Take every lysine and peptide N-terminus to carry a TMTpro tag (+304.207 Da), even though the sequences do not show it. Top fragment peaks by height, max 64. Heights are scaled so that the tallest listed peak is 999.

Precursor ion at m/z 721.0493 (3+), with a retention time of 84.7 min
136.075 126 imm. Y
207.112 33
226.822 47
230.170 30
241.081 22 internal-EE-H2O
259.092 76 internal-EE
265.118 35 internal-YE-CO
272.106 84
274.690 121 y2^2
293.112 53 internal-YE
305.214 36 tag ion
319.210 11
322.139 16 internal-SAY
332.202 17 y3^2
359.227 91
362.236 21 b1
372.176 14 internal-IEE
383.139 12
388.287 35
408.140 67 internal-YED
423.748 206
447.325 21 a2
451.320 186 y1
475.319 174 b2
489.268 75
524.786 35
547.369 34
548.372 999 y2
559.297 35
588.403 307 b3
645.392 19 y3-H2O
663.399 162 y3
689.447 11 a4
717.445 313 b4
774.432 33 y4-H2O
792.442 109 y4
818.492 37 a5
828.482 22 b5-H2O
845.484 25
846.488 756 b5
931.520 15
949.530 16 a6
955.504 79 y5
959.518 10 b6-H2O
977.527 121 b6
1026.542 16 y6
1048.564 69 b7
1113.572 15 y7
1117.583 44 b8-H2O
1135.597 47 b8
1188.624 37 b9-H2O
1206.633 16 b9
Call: GLIEEMASAYEDPK [99%]
PTMs: only the fixed ones | Chemical formula: C83[13C]14H155N17[15N]4O31S | Theoretical neutral mass: 2160.1270 Da | Precursor error: -0.4 ppm | Matched intensity: 85% | Cleavages seen: 13 of 13 | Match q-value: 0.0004 | Precursor neutral mass: 2160.126 Da

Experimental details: Enzyme used for proteolysis: trypsin. Note that the instrument was Orbitrap Fusion Lumos.